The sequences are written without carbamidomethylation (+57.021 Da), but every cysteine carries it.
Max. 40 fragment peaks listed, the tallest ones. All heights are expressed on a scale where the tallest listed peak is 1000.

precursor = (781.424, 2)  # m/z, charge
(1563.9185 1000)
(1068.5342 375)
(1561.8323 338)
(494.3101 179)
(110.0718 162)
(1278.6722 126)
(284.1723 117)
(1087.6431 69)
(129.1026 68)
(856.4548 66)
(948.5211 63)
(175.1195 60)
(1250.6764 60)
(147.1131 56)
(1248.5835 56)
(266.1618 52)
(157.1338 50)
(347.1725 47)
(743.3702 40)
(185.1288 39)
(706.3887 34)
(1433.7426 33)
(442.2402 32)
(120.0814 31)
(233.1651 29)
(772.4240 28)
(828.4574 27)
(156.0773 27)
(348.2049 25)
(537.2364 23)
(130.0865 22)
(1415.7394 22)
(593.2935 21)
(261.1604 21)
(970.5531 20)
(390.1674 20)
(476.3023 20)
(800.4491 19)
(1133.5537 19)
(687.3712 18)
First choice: GRLDTEAIPDPLHK
Assignment confidence: good
Calculated mass: 1560.8260 Da; Explained intensity: 53%; Cleavages seen: 6 of 13; From protein: 3-methyl-2-oxobutanoate dehydrogenase subunit beta (bkdB3, A0ABY3Z2G3); Order not shown by the fragments: G1-D4, T5-A7, P9-D10, P11-L12
Labelled peaks:
(1563.9185 1000) none
(1068.5342 375) b10
(1561.8323 338) prec
(494.3101 179) y4
(110.0718 162) imm H
(1278.6722 126) b12
(284.1723 117) y2
(1087.6431 69) none
(129.1026 68) y1-H2O
(856.4548 66) b8
(948.5211 63) none
(175.1195 60) none
(1250.6764 60) a12
(147.1131 56) y1
(1248.5835 56) none
(266.1618 52) y2-H2O
(157.1338 50) none
(347.1725 47) none
(743.3702 40) b7
(185.1288 39) none
(706.3887 34) y6
(1433.7426 33) none
(442.2402 32) b4
(120.0814 31) none
(233.1651 29) none
(772.4240 28) prec-H2O++
(828.4574 27) a8
(156.0773 27) none
(348.2049 25) internal-PLH
(537.2364 23) none
(130.0865 22) y1-NH3
(1415.7394 22) b13
(593.2935 21) none
(261.1604 21) none
(970.5531 20) none
(390.1674 20) none
(476.3023 20) y4-H2O
(800.4491 19) none
(1133.5537 19) none
(687.3712 18) none

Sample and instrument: This sample is of Streptomyces rimosus subsp. rimosus origin. Sample conditions: material: cells. Proteolytic enzyme: trypsin. What were the spectra measured on? Q Exactive HF. The software merged each recognised isotope cluster into one peak at charge 1.